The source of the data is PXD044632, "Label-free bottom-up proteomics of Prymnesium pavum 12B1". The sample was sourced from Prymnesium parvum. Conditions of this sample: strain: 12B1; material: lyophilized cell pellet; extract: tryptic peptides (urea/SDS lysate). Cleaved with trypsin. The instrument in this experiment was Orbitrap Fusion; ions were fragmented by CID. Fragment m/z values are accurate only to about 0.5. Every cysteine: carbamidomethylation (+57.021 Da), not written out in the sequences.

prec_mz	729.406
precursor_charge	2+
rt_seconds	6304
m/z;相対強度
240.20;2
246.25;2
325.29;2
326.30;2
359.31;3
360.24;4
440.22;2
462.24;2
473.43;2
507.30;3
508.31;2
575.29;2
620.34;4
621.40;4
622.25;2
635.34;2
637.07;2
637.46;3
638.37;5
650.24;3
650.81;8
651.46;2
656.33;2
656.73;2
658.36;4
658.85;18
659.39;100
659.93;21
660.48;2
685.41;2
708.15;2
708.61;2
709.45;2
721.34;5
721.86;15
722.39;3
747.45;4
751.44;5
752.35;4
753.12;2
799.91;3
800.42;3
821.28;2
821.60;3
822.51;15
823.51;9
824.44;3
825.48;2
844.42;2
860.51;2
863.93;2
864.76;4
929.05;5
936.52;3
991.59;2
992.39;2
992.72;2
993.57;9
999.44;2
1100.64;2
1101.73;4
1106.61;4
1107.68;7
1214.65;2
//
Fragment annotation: y3 = 359.31, b6-NH3 = 507.30, b7-NH3 = 620.34, b7 = 637.46, y12++ = 658.85, y7 = 821.60, y9 = 991.59
Sequence: AAPLNGLADYIIAR
Estimated confidence: 90%
Molecular formula: C66H108N18O19
Explained intensity: 10%
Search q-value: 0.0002
Source protein: Geranylgeranyl diphosphate synthase (AB1Y20_020703, A0AB34JU98)